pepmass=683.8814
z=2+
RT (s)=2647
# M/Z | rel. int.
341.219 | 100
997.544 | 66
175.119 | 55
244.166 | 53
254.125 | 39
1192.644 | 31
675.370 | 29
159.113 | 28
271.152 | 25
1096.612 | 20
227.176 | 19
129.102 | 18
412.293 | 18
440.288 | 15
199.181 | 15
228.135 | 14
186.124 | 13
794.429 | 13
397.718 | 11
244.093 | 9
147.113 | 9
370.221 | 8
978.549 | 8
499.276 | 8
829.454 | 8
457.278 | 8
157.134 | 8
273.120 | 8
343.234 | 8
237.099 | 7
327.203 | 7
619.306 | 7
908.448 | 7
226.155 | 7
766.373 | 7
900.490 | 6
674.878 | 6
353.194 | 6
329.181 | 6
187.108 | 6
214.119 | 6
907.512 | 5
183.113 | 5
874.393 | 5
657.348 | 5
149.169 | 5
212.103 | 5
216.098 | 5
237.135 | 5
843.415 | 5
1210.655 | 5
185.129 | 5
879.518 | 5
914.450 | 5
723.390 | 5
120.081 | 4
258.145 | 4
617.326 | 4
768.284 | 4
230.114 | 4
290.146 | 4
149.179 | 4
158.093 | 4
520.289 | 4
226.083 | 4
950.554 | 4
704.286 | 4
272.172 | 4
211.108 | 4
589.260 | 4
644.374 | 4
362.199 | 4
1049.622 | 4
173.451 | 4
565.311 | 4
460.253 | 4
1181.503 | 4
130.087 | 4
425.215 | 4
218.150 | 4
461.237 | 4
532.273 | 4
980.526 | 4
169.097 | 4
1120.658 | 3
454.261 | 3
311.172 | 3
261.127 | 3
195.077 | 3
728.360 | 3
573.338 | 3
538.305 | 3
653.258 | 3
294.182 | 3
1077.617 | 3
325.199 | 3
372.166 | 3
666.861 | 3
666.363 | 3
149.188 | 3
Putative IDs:
1. NRVPAGQALAVDR (confidence 99%)
Mods: none; Formula: C57H99N21O18; Precursor error: +0.4 ppm; Backbone bonds with an ion: 10 of 12; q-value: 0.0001; Species: Fusobacterium nucleatum; Order not shown by the fragments: N1-R2, G6-Q7
Annotated peaks: [(997.54, "y10"), (175.12, "y1"), (254.13, "b2-NH3"), (1192.64, "b12"), (675.37, "parent-NH3 2+"), (271.15, "b2"), (1096.61, "y11"), (794.43, "b8"), (397.72, "b8 2+"), (370.22, "b3"), (978.55, "b10"), (499.28, "y10 2+"), (829.45, "y8"), (157.13, "internal AL-CO"), (273.12, "y2-NH3"), (900.49, "y9"), (674.88, "parent-H2O 2+"), (353.19, "b3-NH3"), (907.51, "b9"), (185.13, "internal AL"), (879.52, "a9"), (723.39, "b7"), (290.15, "y2"), (158.09, "y1-NH3"), (950.55, "a10"), (644.37, "y6"), (362.20, "b7 2+"), (1049.62, "a11"), (460.25, "y4"), (425.22, "internal PAGQA"), (980.53, "y10-NH3"), (169.10, "internal PA"), (454.26, "b9 2+"), (573.34, "y5"), (1077.62, "b11")]
Likely co-fragmented peptide: SVDGNEFSANEAK (2+), giving y1 147.11, b2 187.11, y2 218.15, y4 461.24, y5 532.27, y6 619.31, y7 766.37, y11 1181.50

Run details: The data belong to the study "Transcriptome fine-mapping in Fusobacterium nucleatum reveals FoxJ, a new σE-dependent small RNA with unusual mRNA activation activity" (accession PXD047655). The sample was obtained from Fusobacterium nucleatum subsp. nucleatum ATCC 23726. Conditions of this sample: strain: ATCC 23726; material: cells; genome: NZ_CP028109.1. Protein digestion was performed with trypsin. The fragmentation method was HCD, and the measurements were made on Orbitrap Fusion.